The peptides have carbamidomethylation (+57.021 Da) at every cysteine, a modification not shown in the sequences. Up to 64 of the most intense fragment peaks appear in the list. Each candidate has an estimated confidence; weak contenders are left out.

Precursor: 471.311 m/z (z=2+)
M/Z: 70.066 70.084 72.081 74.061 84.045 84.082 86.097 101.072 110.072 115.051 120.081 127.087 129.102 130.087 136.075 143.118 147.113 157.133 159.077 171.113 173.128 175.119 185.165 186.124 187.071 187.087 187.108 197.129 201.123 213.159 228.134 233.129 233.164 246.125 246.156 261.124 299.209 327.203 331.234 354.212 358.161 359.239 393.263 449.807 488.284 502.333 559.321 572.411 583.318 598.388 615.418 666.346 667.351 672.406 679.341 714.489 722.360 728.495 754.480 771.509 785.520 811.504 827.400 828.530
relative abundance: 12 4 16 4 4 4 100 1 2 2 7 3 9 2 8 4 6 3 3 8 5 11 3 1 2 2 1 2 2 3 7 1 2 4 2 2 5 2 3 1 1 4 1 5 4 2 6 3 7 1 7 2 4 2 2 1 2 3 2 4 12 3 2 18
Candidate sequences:
1. LGGVLK(+43.01)ALK, probability 0.90
Molecular formula: C43H80N12O11
Calculated monoisotopic mass: 940.6070 Da
Assignments:
ion	m/z
imm V	72.081
imm K-NH3	84.082
imm L/I	86.097
int GG	115.051
y1-H2O	129.102
y1-NH3	130.087
a2	143.118
y1	147.113
b2	171.113
int VL-CO	185.165
int VL	213.159
b3	228.134
a4	299.209
b4	327.203
y3	331.234
y4	502.333
y5-NH3	598.388
y5	615.418
y6	714.489
y7-NH3	754.480
y7	771.509
y8-NH3	811.504
y8	828.530

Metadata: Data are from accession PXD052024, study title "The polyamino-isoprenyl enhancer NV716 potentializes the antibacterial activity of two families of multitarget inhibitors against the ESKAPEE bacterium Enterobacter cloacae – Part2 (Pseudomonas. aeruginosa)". The sample analysed here came from Pseudomonas aeruginosa BWHPSA046. The sample: strain: PAO1; material: total cell lysate; extract: streptavidin enrichment of desthiobiotin-clicked proteins. The protein sample was treated with trypsin for digestion. MS instrument: Q Exactive Plus. Charge deconvolution was applied to those fragments whose charge was readable.